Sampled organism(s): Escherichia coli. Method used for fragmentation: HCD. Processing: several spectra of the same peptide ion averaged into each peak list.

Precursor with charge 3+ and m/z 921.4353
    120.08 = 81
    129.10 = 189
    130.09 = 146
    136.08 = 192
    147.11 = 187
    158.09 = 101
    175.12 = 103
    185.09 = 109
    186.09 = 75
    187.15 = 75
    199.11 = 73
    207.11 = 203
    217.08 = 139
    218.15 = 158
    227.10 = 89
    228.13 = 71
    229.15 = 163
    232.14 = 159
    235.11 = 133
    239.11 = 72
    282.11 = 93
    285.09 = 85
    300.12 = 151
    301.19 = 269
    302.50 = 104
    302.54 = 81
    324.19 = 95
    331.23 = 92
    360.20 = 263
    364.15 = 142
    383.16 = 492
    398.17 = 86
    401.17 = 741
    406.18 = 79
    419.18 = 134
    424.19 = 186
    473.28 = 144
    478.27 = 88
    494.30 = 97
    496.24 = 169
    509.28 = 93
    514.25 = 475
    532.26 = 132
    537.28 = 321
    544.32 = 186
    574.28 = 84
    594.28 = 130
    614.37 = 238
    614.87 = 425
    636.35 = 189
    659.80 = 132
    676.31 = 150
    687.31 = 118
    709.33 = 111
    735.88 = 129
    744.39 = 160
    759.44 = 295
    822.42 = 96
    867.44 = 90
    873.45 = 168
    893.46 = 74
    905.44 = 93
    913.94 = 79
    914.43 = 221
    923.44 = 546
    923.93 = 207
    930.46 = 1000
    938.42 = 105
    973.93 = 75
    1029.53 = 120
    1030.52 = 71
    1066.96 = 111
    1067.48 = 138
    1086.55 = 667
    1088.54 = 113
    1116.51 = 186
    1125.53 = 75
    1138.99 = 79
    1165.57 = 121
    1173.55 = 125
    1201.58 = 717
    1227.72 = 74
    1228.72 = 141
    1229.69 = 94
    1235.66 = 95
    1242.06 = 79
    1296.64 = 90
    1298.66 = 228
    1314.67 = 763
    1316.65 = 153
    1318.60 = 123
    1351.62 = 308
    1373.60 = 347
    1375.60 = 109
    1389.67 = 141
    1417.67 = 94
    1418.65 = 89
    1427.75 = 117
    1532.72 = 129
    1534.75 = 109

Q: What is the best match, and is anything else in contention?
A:
1. NATHLVWATGGGM[+15.9949]VPEEEMNQYLAK, 99%

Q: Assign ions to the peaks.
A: 129.10: y1-H2O, 130.09: y1-NH3, 136.08: imm. Y, 147.11: y1, 158.09: a2, 186.09: b2, 218.15: y2, 331.23: y3, 424.19: b4, 494.30: y4, 509.28: a5, 537.28: b5, 574.28: b12-H2O++, 636.35: b6, 676.31: y11++, 822.42: b7, 867.44: y7, 893.46: b8, 1125.53: y9, 1165.57: b12, 1351.62: y11

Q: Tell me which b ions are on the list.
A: b2, b4, b5, b6, b7, b8 and b12.

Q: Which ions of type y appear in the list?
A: y1, y2, y3, y4, y7, y9 and y11.

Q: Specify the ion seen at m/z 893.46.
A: m/z: 893.46 | Ion: b8 | Description: the first 8 residues (NATHLVWA), charge 1+